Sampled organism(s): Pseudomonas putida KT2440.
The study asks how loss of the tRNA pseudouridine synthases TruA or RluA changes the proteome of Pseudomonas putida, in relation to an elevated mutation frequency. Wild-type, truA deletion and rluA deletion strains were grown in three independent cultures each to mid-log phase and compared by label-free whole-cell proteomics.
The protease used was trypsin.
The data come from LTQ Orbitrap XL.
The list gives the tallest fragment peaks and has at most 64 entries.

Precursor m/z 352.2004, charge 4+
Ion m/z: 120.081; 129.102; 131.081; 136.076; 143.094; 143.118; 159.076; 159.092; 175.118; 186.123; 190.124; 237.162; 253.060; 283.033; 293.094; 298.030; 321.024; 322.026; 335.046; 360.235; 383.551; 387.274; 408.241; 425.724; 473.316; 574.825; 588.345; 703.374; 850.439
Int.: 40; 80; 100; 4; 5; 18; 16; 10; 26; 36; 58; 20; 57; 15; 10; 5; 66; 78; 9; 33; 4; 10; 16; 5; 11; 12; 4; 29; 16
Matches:
1. SAVGKLFN(+0.98)DLGKR (prob. 0.99)
Elemental formula: C62H104N18O19
Calculated monoisotopic mass: 1404.7725 Da
Error: -0.0 ppm
Bonds covered: 8 of 12
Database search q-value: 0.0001
Taxon: Pseudomonas putida
Precursor neutral mass: 1404.772 Da
Order taken from the database: S1-A2, G4-L6, G11-K12
Labelled peaks:
- 120.081: F immonium
- 131.081: a2
- 159.076: b2
- 175.118: y1
- 237.162: y4++
- 360.235: y3
- 383.551: y10+++
- 425.724: y7++
- 473.316: y4
- 574.825: y10++
- 588.345: y5
- 703.374: y6
- 850.439: y7